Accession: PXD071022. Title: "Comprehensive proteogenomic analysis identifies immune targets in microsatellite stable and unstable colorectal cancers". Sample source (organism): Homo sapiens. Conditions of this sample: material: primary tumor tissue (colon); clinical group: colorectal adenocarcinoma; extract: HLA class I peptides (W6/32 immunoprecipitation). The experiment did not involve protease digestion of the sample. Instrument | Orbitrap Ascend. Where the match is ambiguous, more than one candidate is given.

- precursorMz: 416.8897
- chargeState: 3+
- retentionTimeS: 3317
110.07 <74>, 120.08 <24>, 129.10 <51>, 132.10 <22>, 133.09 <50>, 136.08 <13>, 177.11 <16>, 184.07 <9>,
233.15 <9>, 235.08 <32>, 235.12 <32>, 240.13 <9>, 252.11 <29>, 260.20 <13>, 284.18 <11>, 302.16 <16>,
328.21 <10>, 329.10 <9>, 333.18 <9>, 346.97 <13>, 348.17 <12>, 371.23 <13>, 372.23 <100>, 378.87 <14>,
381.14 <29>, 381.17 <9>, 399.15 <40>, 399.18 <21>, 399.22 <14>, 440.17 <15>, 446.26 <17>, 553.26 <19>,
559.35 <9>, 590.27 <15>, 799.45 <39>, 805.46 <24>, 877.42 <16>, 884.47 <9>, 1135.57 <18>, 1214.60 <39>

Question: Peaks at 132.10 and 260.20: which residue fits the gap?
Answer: Between the peaks lies a gap of 128.10, matching lysine (K), for which the residue mass is 128.09.

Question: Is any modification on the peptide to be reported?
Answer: Modifications to report: none.

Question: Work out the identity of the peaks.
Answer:
mz,ion
132.10,y1
260.20,y2
446.26,y4
559.35,y5
378.87,y10+++
252.11,b2
440.17,b4
553.26,b5
371.23,y3-H2O
235.08,b2-NH3
110.07,imm(H)

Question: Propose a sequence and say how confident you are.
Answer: NHMGIHIGEKL
Assignment confidence: 99%
Competing matches: none in contention